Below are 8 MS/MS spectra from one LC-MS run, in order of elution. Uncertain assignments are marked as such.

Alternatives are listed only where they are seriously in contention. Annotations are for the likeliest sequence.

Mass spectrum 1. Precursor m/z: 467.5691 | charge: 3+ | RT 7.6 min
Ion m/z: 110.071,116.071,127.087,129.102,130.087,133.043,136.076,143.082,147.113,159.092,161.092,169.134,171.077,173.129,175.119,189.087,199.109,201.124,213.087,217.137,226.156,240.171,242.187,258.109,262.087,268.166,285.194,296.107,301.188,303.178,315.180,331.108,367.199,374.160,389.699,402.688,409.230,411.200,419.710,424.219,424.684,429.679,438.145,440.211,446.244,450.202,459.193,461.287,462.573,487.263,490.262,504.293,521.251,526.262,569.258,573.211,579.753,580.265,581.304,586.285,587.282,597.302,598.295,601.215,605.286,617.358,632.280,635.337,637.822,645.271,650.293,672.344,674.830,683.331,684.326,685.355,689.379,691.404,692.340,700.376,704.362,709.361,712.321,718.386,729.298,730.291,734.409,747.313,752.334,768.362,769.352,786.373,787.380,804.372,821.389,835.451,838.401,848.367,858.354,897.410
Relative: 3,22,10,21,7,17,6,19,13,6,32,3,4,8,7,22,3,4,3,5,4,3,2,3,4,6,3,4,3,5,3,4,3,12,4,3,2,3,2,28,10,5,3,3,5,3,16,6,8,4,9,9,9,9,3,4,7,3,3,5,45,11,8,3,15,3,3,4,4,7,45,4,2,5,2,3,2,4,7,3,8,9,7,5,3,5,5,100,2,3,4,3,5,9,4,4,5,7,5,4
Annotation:
ion	m/z
y1+	147.113
y3+	504.293
y5+	689.379
b2+	226.156
b5+	526.262
b6+	597.302
b7+	712.321
b8+	769.352
b9+	897.410
y1-H2O+	129.102
y1-NH3+	130.087
y2-NH3+	301.188
y3-NH3+	487.263
y5-NH3+	672.344
y6-NH3+	787.380
b6-NH3+	580.265
b8-NH3+	752.334
immonium W	159.092
Top hit: KPNEGADGQWK[Carbamyl]K 40%

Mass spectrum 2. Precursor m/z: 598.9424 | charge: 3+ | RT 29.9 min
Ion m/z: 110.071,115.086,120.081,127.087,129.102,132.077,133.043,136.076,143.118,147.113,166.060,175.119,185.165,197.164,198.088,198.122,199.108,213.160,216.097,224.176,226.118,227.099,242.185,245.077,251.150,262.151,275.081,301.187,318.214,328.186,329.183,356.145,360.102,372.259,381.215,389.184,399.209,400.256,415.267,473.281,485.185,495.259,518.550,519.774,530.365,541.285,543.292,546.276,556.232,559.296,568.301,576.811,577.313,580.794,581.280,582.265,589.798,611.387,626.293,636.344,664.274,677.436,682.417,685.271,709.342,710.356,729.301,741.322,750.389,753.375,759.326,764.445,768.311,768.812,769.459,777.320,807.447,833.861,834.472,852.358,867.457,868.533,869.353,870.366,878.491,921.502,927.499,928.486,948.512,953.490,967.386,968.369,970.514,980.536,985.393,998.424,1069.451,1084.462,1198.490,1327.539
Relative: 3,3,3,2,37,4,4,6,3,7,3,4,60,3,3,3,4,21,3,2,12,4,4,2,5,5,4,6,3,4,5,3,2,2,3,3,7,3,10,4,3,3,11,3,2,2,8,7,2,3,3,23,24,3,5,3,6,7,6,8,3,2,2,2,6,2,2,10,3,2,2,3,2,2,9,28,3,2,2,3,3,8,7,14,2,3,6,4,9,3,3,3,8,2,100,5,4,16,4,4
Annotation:
ion	m/z
y1+	175.119
y2+	262.151
y3+	399.209
y4+	546.276
y5+	709.342
y7+	998.424
y8+	1069.451
y9+	1198.490
y10+	1327.539
y10++	664.274
y12++	777.320
y12+++	518.550
y13++	833.861
b2+	242.185
y12-H2O++	768.311
y12-NH3++	768.812
b2-H2O+	224.176
immonium H	110.071
immonium F	120.081
immonium C(cam)	133.043
immonium Y	136.076
Top hit: KLPEEEAEC[Carbamidomethyl]YFHSR 90%

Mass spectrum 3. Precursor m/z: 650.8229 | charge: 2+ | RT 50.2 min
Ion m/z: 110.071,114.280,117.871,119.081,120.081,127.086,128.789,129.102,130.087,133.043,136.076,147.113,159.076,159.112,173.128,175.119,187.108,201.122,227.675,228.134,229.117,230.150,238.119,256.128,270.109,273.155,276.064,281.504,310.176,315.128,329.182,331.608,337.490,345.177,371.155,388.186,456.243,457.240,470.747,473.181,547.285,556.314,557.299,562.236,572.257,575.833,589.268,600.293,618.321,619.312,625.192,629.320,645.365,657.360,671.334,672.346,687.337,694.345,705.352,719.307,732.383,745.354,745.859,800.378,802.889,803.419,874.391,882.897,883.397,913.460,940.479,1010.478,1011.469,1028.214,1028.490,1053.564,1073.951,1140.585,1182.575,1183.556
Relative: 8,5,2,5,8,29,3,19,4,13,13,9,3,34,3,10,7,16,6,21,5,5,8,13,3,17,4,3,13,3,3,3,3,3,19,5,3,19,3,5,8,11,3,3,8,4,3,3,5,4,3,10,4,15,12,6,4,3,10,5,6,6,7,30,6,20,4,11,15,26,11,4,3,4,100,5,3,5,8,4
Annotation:
ion	m/z
y1+	147.113
y2+	310.176
y3+	457.240
y4+	556.314
y5+	671.334
y6+	800.378
y7+	913.460
y8+	1028.490
y9++	600.293
b2+	273.155
b3+	388.186
y1-H2O+	129.102
y1-NH3+	130.087
y8-H2O+	1010.478
y8-NH3+	1011.469
y9-NH3+	1182.575
b2-NH3+	256.128
b3-NH3+	371.155
internal-DI-CO	201.122
internal-DI	229.117
immonium F	120.081
immonium Y	136.076
Top hit: TK[Carbamyl]DIEDVFYK 90%

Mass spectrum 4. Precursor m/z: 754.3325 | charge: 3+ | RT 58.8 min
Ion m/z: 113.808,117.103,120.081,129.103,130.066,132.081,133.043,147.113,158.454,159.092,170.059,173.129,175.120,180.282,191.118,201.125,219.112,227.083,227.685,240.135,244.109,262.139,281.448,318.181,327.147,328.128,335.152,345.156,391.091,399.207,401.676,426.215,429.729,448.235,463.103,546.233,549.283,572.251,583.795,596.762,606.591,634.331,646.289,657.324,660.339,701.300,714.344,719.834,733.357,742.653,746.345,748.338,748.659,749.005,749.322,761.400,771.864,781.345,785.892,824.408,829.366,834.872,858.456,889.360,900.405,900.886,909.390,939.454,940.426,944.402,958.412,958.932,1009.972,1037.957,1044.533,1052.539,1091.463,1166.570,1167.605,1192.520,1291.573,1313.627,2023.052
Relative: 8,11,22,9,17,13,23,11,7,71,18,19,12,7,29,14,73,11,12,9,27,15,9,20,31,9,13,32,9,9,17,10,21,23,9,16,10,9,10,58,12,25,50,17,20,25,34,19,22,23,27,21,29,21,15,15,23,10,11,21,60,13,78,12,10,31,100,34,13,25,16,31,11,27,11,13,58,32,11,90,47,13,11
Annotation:
ion	m/z
y1+	175.120
y2+	335.152
y3+	448.235
y5+	634.331
y8+	939.454
y9+	1052.539
y10+	1166.570
y10++	583.795
y11+	1313.627
y11++	657.324
y12++	714.344
y13++	771.864
y14++	829.366
y15++	909.390
y16++	958.932
y18++	1037.957
b2+	244.109
b3+	345.156
y7-H2O+	824.408
y15-NH3++	900.886
b3-H2O+	327.147
b4-H2O+	426.215
parent-H2O+++	748.338
parent-NH3+++	748.659
internal-C[Carbamidomethyl]DD	391.091
immonium F	120.081
immonium C(cam)	133.043
immonium W	159.092
Top hit: WGTVC[Carbamidomethyl]DDNFNID[Dehydrated]HASVIC[Carbamidomethyl]R 45% / WGTVC[Carbamidomethyl]DDNFNIDHAS[Dehydrated]VIC[Carbamidomethyl]R 20%
Same sequence; the site is what is uncertain.

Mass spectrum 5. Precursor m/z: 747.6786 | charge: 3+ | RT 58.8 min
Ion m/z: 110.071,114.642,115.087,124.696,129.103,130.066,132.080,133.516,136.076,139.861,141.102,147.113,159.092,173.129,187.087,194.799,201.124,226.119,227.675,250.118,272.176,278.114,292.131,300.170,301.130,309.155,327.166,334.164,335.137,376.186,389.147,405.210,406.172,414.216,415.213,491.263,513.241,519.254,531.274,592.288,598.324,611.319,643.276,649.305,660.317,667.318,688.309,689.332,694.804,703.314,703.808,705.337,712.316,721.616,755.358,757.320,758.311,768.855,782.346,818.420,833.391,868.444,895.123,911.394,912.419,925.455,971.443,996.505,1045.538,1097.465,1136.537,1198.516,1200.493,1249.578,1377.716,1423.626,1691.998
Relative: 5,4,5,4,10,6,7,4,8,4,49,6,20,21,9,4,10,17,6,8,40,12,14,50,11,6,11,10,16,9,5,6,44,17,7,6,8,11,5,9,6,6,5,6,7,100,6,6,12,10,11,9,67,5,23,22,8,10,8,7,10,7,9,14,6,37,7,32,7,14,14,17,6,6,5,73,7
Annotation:
ion	m/z
y1+	147.113
y3+	376.186
y4+	513.241
y6+	667.318
y6++	334.164
y7+	782.346
y8+	911.394
y9+	1097.465
y10+	1198.516
y12+	1423.626
y12++	712.316
y13++	768.855
y17++	971.443
b2+	300.170
b3+	414.216
b6+	705.337
b7+	818.420
y1-H2O+	129.103
y6-H2O+	649.305
y12-H2O++	703.314
y12-NH3++	703.808
b6-NH3+	688.309
a2+	272.176
internal-PQ	226.119
internal-NY-CO	250.118
internal-NY	278.114
internal-YGA	292.131
internal-WN	301.130
internal-PQT-H2O	309.155
internal-PQT	327.166
internal-NYG	335.137
internal-NYGA	406.172
internal-PQTWED	757.320
immonium H	110.071
immonium Y	136.076
immonium W	159.092
Top hit: IWNYGAIPQTWEDPGHNDK 99%

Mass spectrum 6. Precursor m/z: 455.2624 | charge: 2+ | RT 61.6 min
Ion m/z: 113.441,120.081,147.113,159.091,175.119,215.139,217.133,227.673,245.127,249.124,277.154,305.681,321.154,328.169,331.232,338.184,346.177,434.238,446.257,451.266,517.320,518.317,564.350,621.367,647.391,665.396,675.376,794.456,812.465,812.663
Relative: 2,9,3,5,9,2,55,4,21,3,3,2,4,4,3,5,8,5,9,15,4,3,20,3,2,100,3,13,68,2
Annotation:
ion	m/z
y1+	175.119
y2+	338.184
y3+	451.266
y4+	564.350
y5+	665.396
y6+	812.465
b2+	245.127
b3+	346.177
y2-NH3+	321.154
y3-NH3+	434.238
y5-H2O+	647.391
y6-H2O+	794.456
b3-H2O+	328.169
a2+	217.133
parent-H2O++	446.257
internal-TI	215.139
internal-FT	249.124
internal-LY	277.154
immonium F	120.081
Top hit: PFTILYR 99%

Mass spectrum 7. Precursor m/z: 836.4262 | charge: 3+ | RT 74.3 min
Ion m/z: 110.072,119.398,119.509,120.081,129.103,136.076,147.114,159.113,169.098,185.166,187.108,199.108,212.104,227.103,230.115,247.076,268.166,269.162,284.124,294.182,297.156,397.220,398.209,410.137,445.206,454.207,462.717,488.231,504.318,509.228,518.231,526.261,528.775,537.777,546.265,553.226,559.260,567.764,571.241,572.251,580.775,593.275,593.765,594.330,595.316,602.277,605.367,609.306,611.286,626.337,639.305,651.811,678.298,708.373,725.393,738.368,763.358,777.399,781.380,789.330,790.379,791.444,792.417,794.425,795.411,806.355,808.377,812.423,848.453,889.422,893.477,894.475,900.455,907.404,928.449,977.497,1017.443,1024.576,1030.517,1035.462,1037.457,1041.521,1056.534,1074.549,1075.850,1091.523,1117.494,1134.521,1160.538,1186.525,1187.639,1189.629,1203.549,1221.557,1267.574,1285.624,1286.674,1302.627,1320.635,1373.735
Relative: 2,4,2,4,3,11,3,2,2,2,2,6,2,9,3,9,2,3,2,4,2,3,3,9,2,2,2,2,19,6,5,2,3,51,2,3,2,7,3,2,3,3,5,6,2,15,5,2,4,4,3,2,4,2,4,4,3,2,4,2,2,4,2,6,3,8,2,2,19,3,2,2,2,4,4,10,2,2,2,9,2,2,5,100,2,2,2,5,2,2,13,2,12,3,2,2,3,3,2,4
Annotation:
ion	m/z
y1+	147.114
y2+	294.182
y4+	504.318
y5+	605.367
y7+	791.444
y8+	848.453
y9+	977.497
y10+	1074.549
y10++	537.777
y11+	1187.639
y11++	594.330
y13+	1373.735
b2+	247.076
b3+	410.137
b5+	678.298
b6+	806.355
b7+	907.404
b7++	454.207
b8+	1035.462
b8++	518.231
b9+	1134.521
b9++	567.764
b10+	1221.557
b10++	611.286
b11+	1320.635
y1-H2O+	129.103
y10-H2O+	1056.534
y10-H2O++	528.775
y15-NH3++	792.417
b6-NH3+	789.330
b7-H2O++	445.206
b8-H2O+	1017.443
b8-H2O++	509.228
b9-NH3+	1117.494
b9-NH3++	559.260
b10-H2O+	1203.549
b10-H2O++	602.277
b11-H2O+	1302.627
b11-H2O++	651.811
internal-VS-CO	159.113
internal-VS-H2O	169.098
internal-VS	187.108
internal-TP	199.108
internal-QT-H2O	212.104
internal-PE	227.103
internal-QT	230.115
internal-PK[Carbamyl]	269.162
internal-PEG	284.124
internal-PK[Carbamyl]Q	397.220
internal-PEGGET	571.241
internal-PK[Carbamyl]QTQV	725.393
immonium F	120.081
immonium Y	136.076
Top hit: MDYPK[Carbamyl]QTQVSVLPEGGETPLFK 75%

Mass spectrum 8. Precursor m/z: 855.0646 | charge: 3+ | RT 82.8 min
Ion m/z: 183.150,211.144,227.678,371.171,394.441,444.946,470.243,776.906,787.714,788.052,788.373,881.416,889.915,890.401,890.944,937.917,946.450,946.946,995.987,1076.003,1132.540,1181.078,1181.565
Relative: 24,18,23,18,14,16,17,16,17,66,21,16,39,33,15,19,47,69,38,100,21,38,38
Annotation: none made
Top hit: none found

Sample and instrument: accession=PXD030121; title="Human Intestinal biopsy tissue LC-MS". The sample is from Homo sapiens. The sample: material: colon biopsy tissue; clinical group: severe ulcerative colitis; treatment: none (no infliximab history). The protein sample was treated with trypsin for digestion. Instrument and fragmentation method: Orbitrap Exploris 480, HCD.